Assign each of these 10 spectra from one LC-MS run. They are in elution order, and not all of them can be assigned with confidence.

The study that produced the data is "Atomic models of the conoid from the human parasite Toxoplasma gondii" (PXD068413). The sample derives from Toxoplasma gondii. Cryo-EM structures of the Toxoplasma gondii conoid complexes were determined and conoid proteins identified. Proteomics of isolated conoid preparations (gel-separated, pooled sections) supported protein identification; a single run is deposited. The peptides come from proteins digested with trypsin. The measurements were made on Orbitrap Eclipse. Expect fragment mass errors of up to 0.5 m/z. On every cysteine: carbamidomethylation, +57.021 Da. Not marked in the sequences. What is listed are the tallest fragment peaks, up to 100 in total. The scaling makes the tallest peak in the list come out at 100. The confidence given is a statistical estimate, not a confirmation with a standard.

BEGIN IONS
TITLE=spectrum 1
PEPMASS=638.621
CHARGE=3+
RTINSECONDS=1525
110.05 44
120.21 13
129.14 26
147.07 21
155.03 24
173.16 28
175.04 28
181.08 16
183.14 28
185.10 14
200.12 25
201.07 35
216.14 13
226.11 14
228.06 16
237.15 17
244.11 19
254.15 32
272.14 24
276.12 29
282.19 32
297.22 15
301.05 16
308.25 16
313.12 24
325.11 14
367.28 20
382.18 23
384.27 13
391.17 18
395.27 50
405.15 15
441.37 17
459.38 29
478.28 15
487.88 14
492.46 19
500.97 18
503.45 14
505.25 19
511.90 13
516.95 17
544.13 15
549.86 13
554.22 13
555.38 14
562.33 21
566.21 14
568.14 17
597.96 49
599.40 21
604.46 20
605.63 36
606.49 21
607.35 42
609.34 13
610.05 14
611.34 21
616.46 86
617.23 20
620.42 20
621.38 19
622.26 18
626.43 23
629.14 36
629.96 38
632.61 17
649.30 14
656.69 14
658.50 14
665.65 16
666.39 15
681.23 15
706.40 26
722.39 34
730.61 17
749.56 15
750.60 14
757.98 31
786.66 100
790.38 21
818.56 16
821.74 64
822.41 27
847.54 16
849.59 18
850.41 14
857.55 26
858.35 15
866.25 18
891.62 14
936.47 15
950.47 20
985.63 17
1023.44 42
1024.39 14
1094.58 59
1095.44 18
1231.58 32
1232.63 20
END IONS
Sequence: EAAAGAIVHASDN(deam)GDEETR (confidence 0.95)
Elemental formula: C76H120N24O34
Protein match: FUSE-binding protein 2 / KH-type splicing regulatory protein (FUBP2, A0A125YI48)
Precursor neutral mass: 1912.841 Da
Assignments: 175.04: y1; 276.12: y2; 405.15: y3; 649.30: y5; 706.40: y6; 936.47: y8; 1023.44: y9; 1094.58: y10; 1231.58: y11; 616.46: y11^2; 722.39: y13^2; 757.98: y14^2; 786.66: y15^2; 821.74: y16^2; 857.55: y17^2; 201.07: b2; 272.14: b3; 891.62: b10; 183.14: b2-H2O; 254.15: b3-H2O; 382.18: b5-H2O; 173.16: a2; 244.11: a3; 325.11: b4-H2O or y5^2; 110.05: immonium H; 1024.39: y9+i; 1095.44: y10+i; 1232.63: y11+i

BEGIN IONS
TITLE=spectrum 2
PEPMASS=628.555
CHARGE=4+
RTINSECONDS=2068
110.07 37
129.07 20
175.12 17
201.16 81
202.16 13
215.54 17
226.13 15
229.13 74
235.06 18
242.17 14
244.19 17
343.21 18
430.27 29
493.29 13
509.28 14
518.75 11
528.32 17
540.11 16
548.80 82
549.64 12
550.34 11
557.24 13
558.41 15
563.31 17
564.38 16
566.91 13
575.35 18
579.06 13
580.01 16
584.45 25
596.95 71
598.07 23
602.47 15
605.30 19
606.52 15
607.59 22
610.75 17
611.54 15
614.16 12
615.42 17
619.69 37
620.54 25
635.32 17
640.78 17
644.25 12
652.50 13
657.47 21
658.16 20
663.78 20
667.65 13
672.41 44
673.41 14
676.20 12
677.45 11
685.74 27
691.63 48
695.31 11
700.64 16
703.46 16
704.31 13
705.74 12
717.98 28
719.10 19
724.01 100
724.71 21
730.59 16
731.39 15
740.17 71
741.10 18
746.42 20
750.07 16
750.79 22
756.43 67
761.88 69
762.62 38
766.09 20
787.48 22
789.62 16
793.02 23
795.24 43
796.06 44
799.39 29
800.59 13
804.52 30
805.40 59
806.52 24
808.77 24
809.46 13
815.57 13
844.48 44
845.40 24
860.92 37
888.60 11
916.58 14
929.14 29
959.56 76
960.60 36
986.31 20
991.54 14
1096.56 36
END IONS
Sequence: VENPTNHIQPTLAHN(deam)GDAGNPASR (confidence 0.85); VENPTNHIQPTLAHNGDAGN(deam)PASR (confidence 0.10)
These differ only in where the modification sits.
Elemental formula: C104H163N35O38
Protein match: Uncharacterized protein (TGME49_225690, S8G5U5)
Precursor neutral mass: 2510.191 Da
Assignments for the first candidate: 175.12: y1; 430.27: y4; 672.41: y7; 787.48: y8; 844.48: y9; 959.56: y10; 1096.56: y11; 548.80: y11^2; 584.45: y12^2; 640.78: y13^2; 691.63: y14^2; 740.17: y15^2; 860.92: y17^2; 929.14: y18^2; 619.69: y18^3; 986.31: y19^2; 724.01: y21^3; 761.88: y22^3; 229.13: b2; 343.21: b3; 244.19: y2-H2O; 201.16: a2; 110.07: immonium H; 673.41: y7+i; 845.40: y9+i; 960.60: y10+i

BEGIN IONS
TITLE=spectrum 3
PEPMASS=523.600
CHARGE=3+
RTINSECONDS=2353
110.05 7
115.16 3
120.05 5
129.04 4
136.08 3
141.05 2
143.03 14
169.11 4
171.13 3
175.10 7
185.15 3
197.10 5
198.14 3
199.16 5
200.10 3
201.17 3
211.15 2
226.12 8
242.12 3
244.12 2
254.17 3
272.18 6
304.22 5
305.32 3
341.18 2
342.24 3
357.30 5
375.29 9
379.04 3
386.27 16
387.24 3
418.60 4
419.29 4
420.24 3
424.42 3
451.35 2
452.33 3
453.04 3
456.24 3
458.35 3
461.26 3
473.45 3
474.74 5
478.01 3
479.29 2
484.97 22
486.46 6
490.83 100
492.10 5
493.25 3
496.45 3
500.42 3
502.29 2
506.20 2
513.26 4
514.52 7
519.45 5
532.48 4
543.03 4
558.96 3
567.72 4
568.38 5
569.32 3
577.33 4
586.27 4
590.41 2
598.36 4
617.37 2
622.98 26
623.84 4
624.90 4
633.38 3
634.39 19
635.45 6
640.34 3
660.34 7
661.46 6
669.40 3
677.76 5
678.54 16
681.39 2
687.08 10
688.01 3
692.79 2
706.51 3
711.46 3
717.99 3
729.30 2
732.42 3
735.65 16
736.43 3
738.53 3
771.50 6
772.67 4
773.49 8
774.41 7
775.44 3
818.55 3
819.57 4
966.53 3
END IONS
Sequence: VPQCLSLHGSN(deam)SLR (confidence 0.98)
Elemental formula: C65H109N21O22S
Protein match: Uncharacterized protein (TGME49_201760, A0A125YUC9)
Precursor neutral mass: 1567.778 Da
Assignments: 175.10: y1; 375.29: y3; 577.33: y5; 634.39: y6; 771.50: y7; 386.27: y7^2; 622.98: y11^2; 687.08: y12^2; 735.65: y13^2; 490.83: y13^3; 197.10: b2; 598.36: b5; 110.05: immonium H; 635.45: y6+i

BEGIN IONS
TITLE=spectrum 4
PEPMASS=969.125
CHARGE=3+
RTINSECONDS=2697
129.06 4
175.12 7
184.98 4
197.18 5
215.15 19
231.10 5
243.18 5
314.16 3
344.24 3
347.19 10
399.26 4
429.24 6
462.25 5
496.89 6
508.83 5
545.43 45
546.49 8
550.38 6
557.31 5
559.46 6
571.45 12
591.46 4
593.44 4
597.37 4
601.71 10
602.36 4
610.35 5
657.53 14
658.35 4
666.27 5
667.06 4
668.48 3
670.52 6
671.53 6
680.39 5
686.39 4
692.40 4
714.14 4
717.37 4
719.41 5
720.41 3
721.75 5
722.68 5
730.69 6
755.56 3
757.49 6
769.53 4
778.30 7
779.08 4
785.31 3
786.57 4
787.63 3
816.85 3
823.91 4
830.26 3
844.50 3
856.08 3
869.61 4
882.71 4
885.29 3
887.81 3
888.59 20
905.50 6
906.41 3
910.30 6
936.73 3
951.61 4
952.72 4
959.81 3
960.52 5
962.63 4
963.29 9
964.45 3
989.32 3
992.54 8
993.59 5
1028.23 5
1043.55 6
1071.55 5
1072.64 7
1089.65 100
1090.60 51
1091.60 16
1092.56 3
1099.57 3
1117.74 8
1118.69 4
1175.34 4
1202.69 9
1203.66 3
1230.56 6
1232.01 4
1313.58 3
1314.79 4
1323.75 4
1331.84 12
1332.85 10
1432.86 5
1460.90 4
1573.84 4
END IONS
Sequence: ELPSEDKEASGDTLTEIPSGEKEDTAR via the M+1 peak (confidence 0.99)
Elemental formula: C119H194N32O52
Protein match: Transmembrane protein (TGRH88_001340, A0A7J6KEW0)
Precursor neutral mass: 2904.353 Da (M+1 peak)
Assignments: 175.12: y1; 347.19: y3; 462.25: y4; 591.46: y5; 719.41: y6; 905.50: y8; 992.54: y9; 1089.65: y10; 545.43: y10^2; 1202.69: y11; 1432.86: y13; 1117.74: y21^2; 1175.34: y22^2; 243.18: b2; 680.39: b13^2; 1573.84: b15; 1071.55: y10-H2O; 657.53: y12-H2O^2; 215.15: a2; 1331.84: y12 or y25^2; 906.41: y8+i; 993.59: y9+i; 1090.60: y10+i; 1203.66: y11+i

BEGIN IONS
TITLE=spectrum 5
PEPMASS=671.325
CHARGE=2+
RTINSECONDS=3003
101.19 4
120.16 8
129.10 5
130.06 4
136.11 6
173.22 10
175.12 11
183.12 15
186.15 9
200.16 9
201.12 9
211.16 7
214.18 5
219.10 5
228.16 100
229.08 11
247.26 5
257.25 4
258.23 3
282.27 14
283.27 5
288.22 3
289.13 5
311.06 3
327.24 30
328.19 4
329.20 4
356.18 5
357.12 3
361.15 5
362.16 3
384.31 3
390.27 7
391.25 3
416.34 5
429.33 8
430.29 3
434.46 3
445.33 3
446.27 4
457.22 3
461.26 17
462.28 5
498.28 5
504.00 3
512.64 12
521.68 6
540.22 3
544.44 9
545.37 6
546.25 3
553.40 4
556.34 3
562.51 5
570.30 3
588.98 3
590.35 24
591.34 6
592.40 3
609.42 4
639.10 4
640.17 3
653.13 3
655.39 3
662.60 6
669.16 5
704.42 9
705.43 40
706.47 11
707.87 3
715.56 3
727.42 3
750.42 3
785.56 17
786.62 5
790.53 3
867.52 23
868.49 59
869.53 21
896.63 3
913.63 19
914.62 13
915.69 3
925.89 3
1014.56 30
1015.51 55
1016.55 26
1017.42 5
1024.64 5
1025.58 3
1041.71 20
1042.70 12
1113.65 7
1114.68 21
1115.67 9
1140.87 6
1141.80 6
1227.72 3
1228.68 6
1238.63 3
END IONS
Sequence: INVFYN(deam)EATGGR (confidence 0.95)
Elemental formula: C59H88N16O20
Precursor neutral mass: 1340.635 Da
Assignments: 175.12: y1; 289.13: y3; 390.27: y4; 461.26: y5; 590.35: y6; 705.43: y7; 868.49: y8; 1015.51: y9; 1114.68: y10; 1228.68: y11; 228.16: b2; 327.24: b3; 214.18: y2-H2O; 211.16: b2-NH3; 457.22: b4-NH3; 200.16: a2; 446.27: a4; 609.42: a5; 120.16: immonium F; 136.11: immonium Y; 462.28: y5+i; 591.34: y6+i; 706.47: y7+i; 869.53: y8+i; 1016.55: y9+i; 1115.67: y10+i

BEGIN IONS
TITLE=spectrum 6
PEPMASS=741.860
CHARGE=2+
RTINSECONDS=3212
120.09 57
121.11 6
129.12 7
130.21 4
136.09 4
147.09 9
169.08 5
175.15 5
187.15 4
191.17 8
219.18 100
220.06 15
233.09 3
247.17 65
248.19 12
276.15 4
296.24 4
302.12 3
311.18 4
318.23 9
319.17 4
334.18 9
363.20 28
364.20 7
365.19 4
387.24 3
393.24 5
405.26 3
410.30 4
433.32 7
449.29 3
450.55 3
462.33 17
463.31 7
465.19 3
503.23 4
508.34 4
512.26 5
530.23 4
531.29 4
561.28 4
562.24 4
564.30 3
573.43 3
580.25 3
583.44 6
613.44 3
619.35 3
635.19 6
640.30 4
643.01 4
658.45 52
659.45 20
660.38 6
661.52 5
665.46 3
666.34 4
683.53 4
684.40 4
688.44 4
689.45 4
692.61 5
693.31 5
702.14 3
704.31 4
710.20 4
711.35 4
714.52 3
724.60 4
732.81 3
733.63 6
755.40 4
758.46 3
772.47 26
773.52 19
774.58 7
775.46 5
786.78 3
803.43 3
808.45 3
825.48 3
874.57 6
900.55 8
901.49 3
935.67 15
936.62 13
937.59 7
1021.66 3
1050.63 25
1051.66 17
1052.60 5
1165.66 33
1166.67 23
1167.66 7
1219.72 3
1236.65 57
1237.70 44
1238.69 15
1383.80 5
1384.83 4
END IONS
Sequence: VFADN(deam)YNPVVSEK (confidence 0.50); VFADNYN(deam)PVVSEK (confidence 0.45)
These differ only in where the modification sits.
Protein match: Myosin regulatory light chain, putative (TGME49_315780, A0A125YT29)
Precursor neutral mass: 1481.705 Da
Assignments for the first candidate: 147.09: y1; 276.15: y2; 363.20: y3; 462.33: y4; 658.45: y6; 772.47: y7; 935.67: y8; 1050.63: y9; 1165.66: y10; 1236.65: y11; 1383.80: y12; 247.17: b2; 318.23: b3; 433.32: b4; 825.48: b7; 1021.66: b9; 129.12: y1-H2O; 530.23: b5-H2O; 693.31: b6-H2O; 808.45: b7-NH3; 219.18: a2; 405.26: a4; 120.09: immonium F; 136.09: immonium Y; 364.20: y3+i; 463.31: y4+i; 659.45: y6+i; 1051.66: y9+i; 1166.67: y10+i; 1237.70: y11+i; 1384.83: y12+i

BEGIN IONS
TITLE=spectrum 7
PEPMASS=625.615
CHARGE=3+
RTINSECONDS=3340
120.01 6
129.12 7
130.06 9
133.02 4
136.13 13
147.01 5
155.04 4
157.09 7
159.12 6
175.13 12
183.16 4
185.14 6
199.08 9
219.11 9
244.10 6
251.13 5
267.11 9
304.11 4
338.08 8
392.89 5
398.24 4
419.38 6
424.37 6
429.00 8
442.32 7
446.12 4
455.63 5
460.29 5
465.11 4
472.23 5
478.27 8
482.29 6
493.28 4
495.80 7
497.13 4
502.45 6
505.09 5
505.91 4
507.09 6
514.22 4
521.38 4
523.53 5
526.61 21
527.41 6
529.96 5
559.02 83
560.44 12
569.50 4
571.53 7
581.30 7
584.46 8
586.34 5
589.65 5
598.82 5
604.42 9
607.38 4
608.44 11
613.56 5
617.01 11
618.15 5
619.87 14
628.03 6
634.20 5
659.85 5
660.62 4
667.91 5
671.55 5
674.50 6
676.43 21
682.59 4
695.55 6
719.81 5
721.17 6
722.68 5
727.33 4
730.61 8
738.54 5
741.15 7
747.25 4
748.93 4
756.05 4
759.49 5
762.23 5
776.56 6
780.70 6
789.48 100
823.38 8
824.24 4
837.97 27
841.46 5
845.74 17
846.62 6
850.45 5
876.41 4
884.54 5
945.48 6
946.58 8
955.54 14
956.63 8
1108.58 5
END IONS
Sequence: none found
Precursor neutral mass: 1873.823 Da

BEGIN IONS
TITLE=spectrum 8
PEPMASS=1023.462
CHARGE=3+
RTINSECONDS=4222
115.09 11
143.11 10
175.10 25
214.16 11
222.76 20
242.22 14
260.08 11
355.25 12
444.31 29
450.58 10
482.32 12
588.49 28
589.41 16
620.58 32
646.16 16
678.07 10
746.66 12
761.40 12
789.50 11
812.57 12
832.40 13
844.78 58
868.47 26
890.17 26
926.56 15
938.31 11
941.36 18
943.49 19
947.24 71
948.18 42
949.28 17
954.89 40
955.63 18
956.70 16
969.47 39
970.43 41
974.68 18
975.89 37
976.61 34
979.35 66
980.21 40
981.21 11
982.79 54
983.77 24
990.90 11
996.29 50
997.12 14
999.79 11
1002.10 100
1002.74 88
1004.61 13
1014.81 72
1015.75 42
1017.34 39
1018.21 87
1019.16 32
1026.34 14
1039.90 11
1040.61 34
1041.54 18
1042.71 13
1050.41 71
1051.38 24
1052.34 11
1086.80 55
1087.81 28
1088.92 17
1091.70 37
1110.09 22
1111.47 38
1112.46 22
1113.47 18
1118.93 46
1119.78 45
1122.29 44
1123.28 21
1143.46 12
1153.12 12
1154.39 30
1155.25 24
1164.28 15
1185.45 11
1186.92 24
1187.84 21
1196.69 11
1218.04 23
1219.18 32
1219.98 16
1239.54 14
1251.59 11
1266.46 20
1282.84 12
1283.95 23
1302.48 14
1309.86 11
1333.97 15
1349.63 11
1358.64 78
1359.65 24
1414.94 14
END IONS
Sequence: AASGDTEEAHAAPFASAEDFETM(ox)VGDLRR via the M+1 peak (confidence 0.90)
Elemental formula: C128H195N37O49S
Protein match: Kelch repeat and K+ channel tetramerization domain containing protein (TGRH88_068680, A0A7J6K2F7)
Precursor neutral mass: 3067.364 Da (M+1 peak)
Assignments: 175.10: y1; 444.31: y3; 222.76: y3^2; 482.32: y8^2; 1239.54: y10; 979.35: y17^2; 1014.81: y18^2; 1050.41: y19^2; 1118.93: y20^2; 1154.39: y21^2; 1333.97: y24^2; 975.89: y27^3; 999.79: y28^3; 143.11: b2; 761.40: b8; 832.40: b9; 969.47: b10; 1040.61: b11; 1111.47: b12; 115.09: a2; 620.58: y10^2 or y16^3; 678.07: y11^2 or b14^2; 1017.34: prec-H2O^3; 1041.54: b11+i; 1112.46: b12+i

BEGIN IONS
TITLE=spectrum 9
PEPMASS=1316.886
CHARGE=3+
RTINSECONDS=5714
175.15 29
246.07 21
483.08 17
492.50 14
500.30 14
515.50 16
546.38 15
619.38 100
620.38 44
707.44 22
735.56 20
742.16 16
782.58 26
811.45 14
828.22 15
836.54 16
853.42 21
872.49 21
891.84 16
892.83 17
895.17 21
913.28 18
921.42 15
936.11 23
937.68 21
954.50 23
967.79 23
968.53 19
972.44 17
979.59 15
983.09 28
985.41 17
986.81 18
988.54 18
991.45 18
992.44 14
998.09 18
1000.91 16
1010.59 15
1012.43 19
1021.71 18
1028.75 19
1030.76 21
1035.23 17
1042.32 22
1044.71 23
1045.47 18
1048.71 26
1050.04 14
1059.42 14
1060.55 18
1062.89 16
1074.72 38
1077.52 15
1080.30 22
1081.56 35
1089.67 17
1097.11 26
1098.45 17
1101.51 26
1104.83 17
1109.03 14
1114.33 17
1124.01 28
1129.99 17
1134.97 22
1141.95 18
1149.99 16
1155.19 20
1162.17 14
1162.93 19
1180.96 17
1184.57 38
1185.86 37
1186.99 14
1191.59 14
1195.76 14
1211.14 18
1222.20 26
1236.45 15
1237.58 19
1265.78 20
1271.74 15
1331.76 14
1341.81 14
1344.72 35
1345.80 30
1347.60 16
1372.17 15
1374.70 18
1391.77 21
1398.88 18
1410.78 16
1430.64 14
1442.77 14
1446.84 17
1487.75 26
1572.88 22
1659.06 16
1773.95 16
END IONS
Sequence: AEGNQSCSGGEM(ox)NDAFQYVLDSGGICSEDAYPYLAR via the M+1 peak (confidence 0.85)
Elemental formula: C164H243N45O63S3
Protein match: Cathepsin CPL (CPL, A0A125YST9)
Precursor neutral mass: 3947.636 Da (M+1 peak)
Assignments: 175.15: y1; 246.07: y2; 619.38: y5; 782.58: y6; 853.42: y7; 968.53: y8; 1184.57: y10; 1344.72: y11; 1773.95: y16; 1074.72: y19^2; 500.30: b5; 1077.52: b11; 1059.42: b11-H2O; 836.54: y7-NH3 or b16^2; 620.38: y5+i; 1345.80: y11+i

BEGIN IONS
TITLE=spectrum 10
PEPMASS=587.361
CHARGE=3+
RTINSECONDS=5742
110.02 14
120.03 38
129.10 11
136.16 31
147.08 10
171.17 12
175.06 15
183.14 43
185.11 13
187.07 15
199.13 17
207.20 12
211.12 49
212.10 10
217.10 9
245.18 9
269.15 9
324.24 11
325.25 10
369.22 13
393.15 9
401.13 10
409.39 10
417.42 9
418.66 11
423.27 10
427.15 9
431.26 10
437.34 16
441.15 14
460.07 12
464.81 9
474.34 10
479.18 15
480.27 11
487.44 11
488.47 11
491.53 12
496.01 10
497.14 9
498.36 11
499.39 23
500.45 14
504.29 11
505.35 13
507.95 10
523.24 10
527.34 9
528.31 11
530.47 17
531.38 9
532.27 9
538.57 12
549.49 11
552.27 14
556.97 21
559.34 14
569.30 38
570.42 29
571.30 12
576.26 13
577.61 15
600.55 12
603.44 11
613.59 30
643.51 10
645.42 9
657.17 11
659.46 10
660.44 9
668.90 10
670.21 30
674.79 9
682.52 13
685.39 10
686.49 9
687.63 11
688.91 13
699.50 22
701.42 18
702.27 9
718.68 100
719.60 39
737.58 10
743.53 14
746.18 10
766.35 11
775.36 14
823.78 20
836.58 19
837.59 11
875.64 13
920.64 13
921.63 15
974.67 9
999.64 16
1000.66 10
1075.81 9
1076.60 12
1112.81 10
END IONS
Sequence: LPLPLLLYHLSPVGAR via the M+1 peak (confidence 0.99)
Elemental formula: C85H139N21O19
Protein match: Ig-like domain-containing protein (TGME49_242780, S8F9Y6)
Precursor neutral mass: 1759.061 Da (M+1 peak)
Assignments: 499.39: y5; 699.50: y7; 836.58: y8; 999.64: y9; 556.97: y10^2; 613.59: y11^2; 670.21: y12^2; 718.68: y13^2; 823.78: y15^2; 211.12: b2; 324.24: b3; 183.14: a2; 136.16: immonium Y; 837.59: y8+i; 1000.66: y9+i